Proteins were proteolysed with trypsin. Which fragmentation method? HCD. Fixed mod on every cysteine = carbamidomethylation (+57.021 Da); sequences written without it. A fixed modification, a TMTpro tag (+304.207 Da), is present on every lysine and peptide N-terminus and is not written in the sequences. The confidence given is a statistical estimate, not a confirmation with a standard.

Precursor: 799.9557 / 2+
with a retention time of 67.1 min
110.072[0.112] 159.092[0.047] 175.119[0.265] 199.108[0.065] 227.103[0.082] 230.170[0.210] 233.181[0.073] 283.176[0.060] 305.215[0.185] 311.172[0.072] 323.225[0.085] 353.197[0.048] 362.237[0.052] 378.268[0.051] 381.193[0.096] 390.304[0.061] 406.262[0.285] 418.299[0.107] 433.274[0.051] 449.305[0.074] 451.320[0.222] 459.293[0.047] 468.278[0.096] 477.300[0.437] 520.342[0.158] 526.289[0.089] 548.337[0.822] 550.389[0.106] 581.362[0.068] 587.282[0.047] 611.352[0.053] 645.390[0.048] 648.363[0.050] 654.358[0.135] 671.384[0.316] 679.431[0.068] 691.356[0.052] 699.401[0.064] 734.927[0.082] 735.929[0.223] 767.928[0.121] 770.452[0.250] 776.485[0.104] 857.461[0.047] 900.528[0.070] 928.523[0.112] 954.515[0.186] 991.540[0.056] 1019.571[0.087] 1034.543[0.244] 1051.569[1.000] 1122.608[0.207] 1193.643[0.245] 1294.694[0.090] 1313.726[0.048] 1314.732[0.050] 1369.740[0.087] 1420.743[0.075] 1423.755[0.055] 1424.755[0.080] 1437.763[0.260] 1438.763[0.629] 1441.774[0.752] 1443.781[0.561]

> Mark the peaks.
175.119	y(1)
671.384	y(7)
857.461	y(8)
954.515	y(9)
1051.569	y(10)
526.289	y(10)^2+
1122.608	y(11)
1193.643	y(12)
406.262	b(1)
477.300	b(2)
548.337	b(3)
645.390	b(4)
928.523	b(6)
654.358	y(7)-17
1034.543	y(10)-17
459.293	b(2)-18
378.268	a(1)
449.305	a(2)
520.342	a(3)
900.528	a(6)
311.172	internal PGGV
381.193	internal PPW
159.092	imm(W)
305.215	intact tag

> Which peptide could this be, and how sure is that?
TAAPPWPGGVSVR (confidence 99%)

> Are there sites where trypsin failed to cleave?
None were missed.

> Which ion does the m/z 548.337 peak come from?
Identity of m/z 548.337: b(3) - the first 3 residues (TAA), charge 1+.

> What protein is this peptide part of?
Rab-like protein 6 (RABL6, Q3YEC7, Homo sapiens), residues 515 to 527.